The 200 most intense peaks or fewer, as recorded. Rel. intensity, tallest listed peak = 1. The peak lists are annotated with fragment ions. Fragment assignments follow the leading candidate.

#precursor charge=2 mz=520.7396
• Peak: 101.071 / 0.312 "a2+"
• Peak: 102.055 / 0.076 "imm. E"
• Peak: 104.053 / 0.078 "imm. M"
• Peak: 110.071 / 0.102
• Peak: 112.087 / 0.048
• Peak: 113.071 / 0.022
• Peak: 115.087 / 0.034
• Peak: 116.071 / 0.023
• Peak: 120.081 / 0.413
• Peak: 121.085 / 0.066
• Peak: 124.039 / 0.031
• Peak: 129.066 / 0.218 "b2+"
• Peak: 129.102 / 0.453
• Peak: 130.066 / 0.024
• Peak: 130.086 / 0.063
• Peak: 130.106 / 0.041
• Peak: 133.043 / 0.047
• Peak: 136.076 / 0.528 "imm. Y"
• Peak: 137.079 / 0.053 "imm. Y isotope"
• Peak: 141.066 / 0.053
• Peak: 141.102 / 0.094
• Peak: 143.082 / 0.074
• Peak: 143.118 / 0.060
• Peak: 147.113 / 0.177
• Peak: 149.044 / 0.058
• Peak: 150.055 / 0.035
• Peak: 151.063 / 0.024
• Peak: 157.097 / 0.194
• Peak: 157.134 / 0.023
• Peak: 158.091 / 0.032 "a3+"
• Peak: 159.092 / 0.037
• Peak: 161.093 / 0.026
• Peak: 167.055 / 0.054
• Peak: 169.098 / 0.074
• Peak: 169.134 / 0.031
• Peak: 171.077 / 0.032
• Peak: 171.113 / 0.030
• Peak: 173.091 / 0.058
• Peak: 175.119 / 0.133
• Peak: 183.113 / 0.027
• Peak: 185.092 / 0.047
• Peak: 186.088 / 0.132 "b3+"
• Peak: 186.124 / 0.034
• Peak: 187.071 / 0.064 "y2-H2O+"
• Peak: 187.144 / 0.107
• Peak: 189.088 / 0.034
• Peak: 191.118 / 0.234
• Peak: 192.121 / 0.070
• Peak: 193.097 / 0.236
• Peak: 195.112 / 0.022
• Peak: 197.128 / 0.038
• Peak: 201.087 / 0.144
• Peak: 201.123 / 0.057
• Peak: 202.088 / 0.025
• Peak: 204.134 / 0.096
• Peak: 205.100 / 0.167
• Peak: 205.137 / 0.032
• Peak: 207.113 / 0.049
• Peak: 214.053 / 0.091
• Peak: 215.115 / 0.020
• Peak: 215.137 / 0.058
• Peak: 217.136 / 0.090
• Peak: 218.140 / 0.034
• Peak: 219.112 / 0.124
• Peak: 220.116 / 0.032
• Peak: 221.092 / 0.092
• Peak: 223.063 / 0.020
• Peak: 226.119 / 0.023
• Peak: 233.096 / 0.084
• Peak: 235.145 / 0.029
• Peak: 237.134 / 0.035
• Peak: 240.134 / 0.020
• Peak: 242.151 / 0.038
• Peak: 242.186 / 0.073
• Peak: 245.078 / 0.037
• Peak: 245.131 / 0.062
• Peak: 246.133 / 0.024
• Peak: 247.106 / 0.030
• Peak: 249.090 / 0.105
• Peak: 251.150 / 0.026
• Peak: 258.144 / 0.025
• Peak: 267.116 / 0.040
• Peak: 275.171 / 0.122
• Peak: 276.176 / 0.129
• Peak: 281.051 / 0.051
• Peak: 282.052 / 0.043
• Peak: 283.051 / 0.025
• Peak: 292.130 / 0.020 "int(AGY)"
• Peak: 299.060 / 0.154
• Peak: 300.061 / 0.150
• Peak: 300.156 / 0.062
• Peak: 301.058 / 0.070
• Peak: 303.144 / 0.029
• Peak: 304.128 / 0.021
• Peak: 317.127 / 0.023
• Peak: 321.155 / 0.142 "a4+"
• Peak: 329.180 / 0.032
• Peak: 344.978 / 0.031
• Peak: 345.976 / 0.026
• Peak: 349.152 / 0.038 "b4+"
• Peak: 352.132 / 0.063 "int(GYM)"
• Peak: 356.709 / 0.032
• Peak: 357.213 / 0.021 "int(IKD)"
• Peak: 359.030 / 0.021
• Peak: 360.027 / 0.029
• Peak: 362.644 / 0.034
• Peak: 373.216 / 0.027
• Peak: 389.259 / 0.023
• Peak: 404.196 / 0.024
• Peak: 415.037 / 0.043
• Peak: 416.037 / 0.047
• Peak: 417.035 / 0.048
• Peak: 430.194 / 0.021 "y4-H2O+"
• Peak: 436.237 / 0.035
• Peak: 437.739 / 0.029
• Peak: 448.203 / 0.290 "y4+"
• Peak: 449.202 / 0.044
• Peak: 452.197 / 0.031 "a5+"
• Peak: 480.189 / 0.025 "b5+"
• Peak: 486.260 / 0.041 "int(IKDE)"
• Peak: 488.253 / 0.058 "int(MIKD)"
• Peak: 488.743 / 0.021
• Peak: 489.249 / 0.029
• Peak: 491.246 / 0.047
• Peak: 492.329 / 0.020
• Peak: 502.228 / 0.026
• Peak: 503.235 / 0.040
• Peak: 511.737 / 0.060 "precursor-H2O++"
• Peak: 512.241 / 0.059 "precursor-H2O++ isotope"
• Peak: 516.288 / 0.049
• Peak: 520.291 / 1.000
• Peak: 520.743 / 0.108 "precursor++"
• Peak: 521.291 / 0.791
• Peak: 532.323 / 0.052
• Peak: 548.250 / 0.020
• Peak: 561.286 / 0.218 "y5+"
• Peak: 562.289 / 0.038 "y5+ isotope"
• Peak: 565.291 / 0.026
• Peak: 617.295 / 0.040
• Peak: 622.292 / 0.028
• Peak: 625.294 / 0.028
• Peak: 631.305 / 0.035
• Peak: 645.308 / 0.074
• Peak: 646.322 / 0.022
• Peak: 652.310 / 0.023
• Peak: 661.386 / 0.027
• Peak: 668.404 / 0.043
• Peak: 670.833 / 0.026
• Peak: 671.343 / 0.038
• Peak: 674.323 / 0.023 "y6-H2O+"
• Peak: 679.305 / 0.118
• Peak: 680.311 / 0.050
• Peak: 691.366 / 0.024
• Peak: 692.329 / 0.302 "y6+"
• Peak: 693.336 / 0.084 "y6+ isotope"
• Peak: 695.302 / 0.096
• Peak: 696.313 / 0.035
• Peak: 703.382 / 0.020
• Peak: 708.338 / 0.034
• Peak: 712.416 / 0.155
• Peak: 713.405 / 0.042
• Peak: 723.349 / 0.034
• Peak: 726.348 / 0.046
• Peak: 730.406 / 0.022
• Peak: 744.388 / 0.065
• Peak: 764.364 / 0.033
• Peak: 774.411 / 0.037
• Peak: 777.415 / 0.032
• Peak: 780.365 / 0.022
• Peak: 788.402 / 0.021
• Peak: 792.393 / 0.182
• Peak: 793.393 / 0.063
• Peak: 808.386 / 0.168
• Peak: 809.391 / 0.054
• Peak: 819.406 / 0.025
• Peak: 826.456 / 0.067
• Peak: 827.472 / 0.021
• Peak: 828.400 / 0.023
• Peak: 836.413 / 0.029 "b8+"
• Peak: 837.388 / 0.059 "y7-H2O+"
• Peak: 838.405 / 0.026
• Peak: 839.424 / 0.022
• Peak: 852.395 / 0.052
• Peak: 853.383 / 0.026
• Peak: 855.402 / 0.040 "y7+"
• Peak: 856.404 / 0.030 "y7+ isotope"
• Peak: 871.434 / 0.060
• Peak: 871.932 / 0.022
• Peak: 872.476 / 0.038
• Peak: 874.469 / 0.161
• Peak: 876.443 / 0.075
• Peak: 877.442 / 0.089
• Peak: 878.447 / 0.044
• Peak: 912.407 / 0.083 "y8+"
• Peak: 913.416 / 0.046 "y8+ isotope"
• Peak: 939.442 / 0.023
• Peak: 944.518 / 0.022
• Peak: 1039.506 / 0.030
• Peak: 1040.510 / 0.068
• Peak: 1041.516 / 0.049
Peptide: GAGYMIKDEG
Probability: 0.99
Modifications: none
Molecular formula: C44H69N11O16S
Monoisotopic mass: 1039.4644 Da
Error: +0.2 ppm
Observed mass: 1039.465 Da
Order not fixed by the main ion series: G1-A2, K7-D8, E9-G10

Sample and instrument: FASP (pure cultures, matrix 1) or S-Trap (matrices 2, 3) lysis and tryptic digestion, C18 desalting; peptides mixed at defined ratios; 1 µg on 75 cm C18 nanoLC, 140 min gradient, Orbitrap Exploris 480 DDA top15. Enzyme used for proteolysis: trypsin. For these measurements the instrument was Orbitrap Exploris 480 and fragmentation was done by HCD.